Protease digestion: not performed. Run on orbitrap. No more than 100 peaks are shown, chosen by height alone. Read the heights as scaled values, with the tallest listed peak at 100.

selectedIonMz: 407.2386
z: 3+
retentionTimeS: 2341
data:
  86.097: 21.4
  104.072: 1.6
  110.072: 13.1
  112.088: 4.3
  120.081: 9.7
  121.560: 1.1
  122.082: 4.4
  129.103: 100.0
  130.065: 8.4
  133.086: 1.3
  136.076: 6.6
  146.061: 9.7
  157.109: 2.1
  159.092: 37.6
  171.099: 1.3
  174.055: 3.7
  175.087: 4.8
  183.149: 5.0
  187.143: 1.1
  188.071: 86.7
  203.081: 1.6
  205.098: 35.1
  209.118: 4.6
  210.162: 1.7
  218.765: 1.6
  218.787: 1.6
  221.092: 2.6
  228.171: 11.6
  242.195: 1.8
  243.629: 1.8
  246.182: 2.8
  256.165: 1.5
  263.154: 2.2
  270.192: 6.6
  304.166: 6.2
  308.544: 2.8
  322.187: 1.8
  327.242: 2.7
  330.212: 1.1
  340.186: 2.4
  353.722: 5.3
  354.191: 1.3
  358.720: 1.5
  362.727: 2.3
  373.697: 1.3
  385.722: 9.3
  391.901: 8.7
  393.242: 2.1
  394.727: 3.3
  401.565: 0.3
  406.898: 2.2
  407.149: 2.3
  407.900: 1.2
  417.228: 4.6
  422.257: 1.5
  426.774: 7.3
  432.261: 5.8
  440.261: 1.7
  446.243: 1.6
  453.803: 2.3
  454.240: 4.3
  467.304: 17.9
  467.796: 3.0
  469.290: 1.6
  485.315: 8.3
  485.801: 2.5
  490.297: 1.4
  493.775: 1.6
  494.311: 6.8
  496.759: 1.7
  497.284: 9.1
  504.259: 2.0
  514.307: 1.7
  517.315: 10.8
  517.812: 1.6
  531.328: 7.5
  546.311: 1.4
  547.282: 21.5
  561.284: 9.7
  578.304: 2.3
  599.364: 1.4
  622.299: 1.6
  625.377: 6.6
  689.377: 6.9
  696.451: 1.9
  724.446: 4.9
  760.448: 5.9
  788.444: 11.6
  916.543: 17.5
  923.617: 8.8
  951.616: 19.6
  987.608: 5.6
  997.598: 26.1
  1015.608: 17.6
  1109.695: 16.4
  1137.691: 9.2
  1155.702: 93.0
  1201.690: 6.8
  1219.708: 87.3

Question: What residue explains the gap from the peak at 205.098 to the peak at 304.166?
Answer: The observed gap, 99.068, agrees with the residue mass of valine (V), 99.068.

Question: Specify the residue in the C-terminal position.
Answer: Tryptophan (W).

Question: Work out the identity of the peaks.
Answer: {"205.098": "y1+ +W", "304.166": "y2+ +V", "432.261": "y3+ +K", "531.328": "y4+ +V", "330.212": "y5++ +K", "270.192": "b2+ +RL", "417.228": "b3+ +M(ox)", "209.118": "b3++", "504.259": "b4+ +S", "561.284": "b5+ +G", "689.377": "b6+ +K", "788.444": "b7+ +V", "394.727": "b7++", "916.543": "b8+ +K", "1015.608": "b9+ +V", "514.307": "y4-NH3+", "393.242": "y7-H2O++", "440.261": "b4-CH4SO+", "243.629": "b4-H2O++", "497.284": "b5-CH4SO+", "625.377": "b6-CH4SO+", "724.446": "b7-CH4SO+", "385.722": "b7-H2O++", "951.616": "b9-CH4SO+", "997.598": "b9-H2O+", "242.195": "a2+", "760.448": "a7+", "987.608": "a9+", "401.565": "precursor-NH3+++", "327.242": "int(VKV)", "86.097": "imm. L/I", "112.088": "imm. R-NH3", "159.092": "imm. W"}

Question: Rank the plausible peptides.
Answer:
- RLM(ox)SGKVKVW: 99%